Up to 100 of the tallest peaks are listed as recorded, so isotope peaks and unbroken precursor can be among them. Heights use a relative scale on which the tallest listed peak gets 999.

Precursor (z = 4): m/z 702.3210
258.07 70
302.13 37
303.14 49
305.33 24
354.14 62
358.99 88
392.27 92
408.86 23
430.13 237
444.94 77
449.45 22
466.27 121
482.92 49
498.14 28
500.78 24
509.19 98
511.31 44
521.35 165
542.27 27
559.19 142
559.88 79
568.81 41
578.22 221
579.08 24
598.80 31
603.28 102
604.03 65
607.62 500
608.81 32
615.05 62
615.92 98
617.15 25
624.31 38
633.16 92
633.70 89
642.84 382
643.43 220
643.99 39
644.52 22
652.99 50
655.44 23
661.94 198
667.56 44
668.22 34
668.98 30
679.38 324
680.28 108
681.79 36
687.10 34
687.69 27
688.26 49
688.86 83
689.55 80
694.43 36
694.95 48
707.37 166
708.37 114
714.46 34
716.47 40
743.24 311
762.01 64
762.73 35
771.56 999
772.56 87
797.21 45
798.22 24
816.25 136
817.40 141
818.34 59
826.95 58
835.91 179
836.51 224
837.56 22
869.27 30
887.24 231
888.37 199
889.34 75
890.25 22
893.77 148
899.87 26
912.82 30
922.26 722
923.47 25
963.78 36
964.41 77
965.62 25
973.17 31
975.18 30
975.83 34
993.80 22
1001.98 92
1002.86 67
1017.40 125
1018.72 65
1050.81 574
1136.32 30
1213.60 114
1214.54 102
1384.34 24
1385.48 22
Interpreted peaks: {"771.56": "y14 2+", "922.26": "y17 2+", "1050.81": "y19 2+", "607.62": "y10 2+", "642.84": "y11 2+", "679.38": "a4", "743.24": "y13 2+", "578.22": "b3", "661.94": "b10 2+", "835.91": "y15 2+", "707.37": "b4 or y12 2+", "521.35": "b2", "893.77": "y16 2+", "1017.40": "y8", "466.27": "y3", "1213.60": "y10", "603.28": "y4", "1214.54": "y10 isotope", "1001.98": "y18 2+", "392.27": "b1", "358.99": "y5 2+", "964.41": "b6", "303.14": "y2", "716.47": "y5", "579.08": "b3 isotope"}
Candidates, best first:
1. [+304.2071]-SEGEPC[+57.0215]GDEGAEAPVEGDIHYQR (99%)
Mods: a TMTpro tag on the N-terminus and carbamidomethylation on C6; Molecular formula: C110[13C]7H177N31[15N]2O45S; Explained intensity: 56%; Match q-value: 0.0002; Protein match: Vesicular inhibitory amino acid transporter (Slc32a1, O35633); Taxon: Mus musculus; Order not fixed by the main ion series: A11-E12, P14-V15, E16-D18, Q22-R23

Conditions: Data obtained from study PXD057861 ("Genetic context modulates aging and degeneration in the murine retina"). Sample origin: Mus musculus. The sample: material: retina; mixed conditions: nine mouse strains at 4, 12 and 18 months, both sexes, plus pooled carrier channel. The digest was prepared with trypsin. Run on Orbitrap Eclipse, fragmented with CID. Fragment m/z values are accurate only to about 0.5.